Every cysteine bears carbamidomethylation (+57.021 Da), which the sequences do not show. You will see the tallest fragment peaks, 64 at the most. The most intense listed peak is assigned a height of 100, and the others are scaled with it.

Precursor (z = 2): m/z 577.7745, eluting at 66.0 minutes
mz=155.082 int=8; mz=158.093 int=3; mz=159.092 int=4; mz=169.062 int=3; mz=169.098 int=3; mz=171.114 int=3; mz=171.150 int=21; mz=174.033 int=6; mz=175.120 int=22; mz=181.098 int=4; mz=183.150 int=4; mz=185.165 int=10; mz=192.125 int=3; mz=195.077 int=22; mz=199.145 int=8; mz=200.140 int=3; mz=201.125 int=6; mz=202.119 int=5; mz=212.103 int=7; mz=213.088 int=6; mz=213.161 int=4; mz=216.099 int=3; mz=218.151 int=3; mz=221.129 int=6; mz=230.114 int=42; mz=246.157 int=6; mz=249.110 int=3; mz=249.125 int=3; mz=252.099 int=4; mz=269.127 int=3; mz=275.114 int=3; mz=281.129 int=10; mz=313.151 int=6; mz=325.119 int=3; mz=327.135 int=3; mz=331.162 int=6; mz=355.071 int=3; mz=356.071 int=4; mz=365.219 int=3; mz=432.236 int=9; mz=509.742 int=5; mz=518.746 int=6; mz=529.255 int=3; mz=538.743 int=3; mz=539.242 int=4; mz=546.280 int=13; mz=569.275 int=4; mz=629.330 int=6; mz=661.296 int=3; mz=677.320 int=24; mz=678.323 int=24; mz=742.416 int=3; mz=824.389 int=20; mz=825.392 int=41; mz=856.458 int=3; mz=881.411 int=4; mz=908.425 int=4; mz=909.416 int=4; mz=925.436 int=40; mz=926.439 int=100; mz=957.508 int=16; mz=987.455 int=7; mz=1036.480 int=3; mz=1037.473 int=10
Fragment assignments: y1 at 175.120, y2 at 246.157, y3 at 432.236, y4 at 546.280, y5 at 677.320, y6 at 824.389, y7 at 925.436, b2 at 230.114, b3 at 331.162, y1-NH3 at 158.093, y4-NH3 at 529.255, b2-H2O at 212.103, b2-NH3 at 213.088, b3-H2O at 313.151, a2 at 202.119, imm(W) at 159.092
Leading candidate: TQTFMNWAR
Reliability: near certain
Mods: none
Molecular formula: C51H75N15O14S
Precursor mass error: +0.5 ppm
Intensity explained: 35%
Bonds covered: 7 of 8
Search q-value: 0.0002
Precursor neutral mass: 1153.534 Da

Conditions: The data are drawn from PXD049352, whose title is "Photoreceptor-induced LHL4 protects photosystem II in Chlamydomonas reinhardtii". The sample comes from Chlamydomonas reinhardtii. Protease for the digest: trypsin. The spectra were recorded on Orbitrap Exploris 480.